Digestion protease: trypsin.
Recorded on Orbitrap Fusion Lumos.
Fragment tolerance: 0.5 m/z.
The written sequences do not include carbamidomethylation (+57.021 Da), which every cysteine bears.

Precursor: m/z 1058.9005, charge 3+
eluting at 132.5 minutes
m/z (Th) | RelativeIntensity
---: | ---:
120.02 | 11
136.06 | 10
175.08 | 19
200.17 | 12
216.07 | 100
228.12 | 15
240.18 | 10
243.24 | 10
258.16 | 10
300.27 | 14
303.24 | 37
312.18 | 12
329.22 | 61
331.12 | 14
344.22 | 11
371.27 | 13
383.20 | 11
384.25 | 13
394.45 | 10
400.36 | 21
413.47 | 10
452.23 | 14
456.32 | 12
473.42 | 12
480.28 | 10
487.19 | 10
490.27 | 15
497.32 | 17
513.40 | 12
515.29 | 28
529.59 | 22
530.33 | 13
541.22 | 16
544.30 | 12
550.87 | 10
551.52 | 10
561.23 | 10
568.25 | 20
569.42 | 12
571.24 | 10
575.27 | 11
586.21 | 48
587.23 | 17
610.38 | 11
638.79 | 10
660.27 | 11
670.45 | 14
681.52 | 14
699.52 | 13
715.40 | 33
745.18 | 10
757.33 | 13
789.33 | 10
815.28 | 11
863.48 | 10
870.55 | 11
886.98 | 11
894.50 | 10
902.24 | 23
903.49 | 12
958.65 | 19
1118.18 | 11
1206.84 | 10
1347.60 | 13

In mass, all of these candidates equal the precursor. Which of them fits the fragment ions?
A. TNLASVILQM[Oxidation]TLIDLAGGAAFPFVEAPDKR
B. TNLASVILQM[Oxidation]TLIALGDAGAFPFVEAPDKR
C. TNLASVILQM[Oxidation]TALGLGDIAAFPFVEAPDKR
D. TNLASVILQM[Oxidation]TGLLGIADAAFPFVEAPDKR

C

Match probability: 98%
Explained peaks:
ion	m/z
immonium F	120.02
y1	175.08
b2	216.07
y4++	258.16
y2	303.24
b3-NH3	312.18
b3	329.22
b4-NH3	383.20
b5	487.19
y4-H2O	497.32
y4	515.29
b6-H2O or y5-H2O	568.25
y5 or b6	586.21
b7	699.52
y6	715.40
y17++	902.24
y18++	958.65
y21++	1118.18
y12	1347.60